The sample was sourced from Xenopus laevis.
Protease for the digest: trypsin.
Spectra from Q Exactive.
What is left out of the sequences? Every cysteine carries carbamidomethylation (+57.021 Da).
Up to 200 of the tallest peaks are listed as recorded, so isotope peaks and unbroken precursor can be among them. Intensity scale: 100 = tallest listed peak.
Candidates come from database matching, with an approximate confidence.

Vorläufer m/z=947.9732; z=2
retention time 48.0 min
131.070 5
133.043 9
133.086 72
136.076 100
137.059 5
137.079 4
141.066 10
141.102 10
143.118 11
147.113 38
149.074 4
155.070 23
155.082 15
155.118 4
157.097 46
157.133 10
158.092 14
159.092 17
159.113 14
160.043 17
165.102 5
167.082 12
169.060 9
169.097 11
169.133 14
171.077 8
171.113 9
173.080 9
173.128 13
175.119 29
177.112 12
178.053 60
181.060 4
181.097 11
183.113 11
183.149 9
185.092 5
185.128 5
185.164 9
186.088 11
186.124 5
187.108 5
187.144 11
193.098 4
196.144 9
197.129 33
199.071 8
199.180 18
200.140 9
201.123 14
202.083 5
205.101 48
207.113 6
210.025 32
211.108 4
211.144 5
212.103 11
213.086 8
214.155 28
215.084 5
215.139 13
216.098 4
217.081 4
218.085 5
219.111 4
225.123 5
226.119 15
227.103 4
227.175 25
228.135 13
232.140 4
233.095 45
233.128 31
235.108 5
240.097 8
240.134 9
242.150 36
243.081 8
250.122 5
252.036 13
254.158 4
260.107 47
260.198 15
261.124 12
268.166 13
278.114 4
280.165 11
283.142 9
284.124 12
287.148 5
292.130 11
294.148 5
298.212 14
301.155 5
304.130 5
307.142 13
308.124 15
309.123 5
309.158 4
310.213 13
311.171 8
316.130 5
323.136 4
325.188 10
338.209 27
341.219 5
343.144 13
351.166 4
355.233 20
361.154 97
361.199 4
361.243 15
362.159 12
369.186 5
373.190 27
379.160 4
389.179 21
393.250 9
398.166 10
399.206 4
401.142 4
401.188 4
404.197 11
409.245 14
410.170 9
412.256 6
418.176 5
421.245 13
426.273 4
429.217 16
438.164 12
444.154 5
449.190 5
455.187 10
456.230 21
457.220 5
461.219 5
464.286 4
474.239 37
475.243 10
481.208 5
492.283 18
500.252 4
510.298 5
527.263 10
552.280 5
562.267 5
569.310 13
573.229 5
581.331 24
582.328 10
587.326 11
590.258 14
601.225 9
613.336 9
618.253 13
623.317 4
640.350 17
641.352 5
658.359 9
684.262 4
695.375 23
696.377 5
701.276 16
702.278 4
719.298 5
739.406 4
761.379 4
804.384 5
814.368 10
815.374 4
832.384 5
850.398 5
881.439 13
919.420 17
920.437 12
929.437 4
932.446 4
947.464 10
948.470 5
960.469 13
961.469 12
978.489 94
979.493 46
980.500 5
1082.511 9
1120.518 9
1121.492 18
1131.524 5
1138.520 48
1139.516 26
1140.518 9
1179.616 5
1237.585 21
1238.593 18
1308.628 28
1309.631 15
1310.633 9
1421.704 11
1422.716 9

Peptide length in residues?
Residue count: 17.

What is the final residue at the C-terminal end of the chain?
It is lysine (K).

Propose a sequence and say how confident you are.
TMQLLAVCPGENGYTIK (prob. 0.99)

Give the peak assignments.
147.113 → y(1)
260.198 → y(2)
361.243 → y(3)
581.331 → y(5)
695.375 → y(6)
881.439 → y(8)
978.489 → y(9)
1138.520 → y(10)
1237.585 → y(11)
1308.628 → y(12)
1421.704 → y(13)
233.095 → b(2)
361.154 → b(3)
474.239 → b(4)
587.326 → b(5)
658.359 → b(6)
960.469 → y(9)-H2O
1120.518 → y(10)-H2O
1121.492 → y(10)-NH3
215.084 → b(2)-H2O
343.144 → b(3)-H2O
456.230 → b(4)-H2O
569.310 → b(5)-H2O
640.350 → b(6)-H2O
205.101 → a(2)
284.124 → internal PGE
298.212 → internal LLA
355.233 → internal QLL
373.190 → internal MQL
398.166 → internal PGEN
426.273 → internal QLLA
444.154 → internal CPGE
455.187 → internal PGENG
618.253 → internal PGENGY
133.043 → Imm-C(cam)
136.076 → Imm-Y
137.079 → Imm-Y 13C
362.159 → b(3) 13C
475.243 → b(4) 13C
641.352 → b(6)-H2O 13C
696.377 → y(6) 13C
961.469 → y(9)-H2O 13C
979.493 → y(9) 13C
980.500 → y(9) 13C2
1139.516 → y(10) 13C
1140.518 → y(10) 13C2
1238.593 → y(11) 13C
1309.631 → y(12) 13C
1310.633 → y(12) 13C2
1422.716 → y(13) 13C

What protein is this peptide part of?
Phenylalanine--tRNA ligase beta subunit (farsb.L, Q7T0M8), residues 519 to 535; it is shared, with other genes numbering 1.

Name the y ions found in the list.
y1, y2, y3, y5, y6, y8, y9, y10, y11, y12 and y13.

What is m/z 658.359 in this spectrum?
m/z 658.359 is assigned as b(6), that is, the first 6 residues (TMQLLA), charge 1+.

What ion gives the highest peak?
m/z 136.076: Imm-Y, the immonium ion of tyrosine.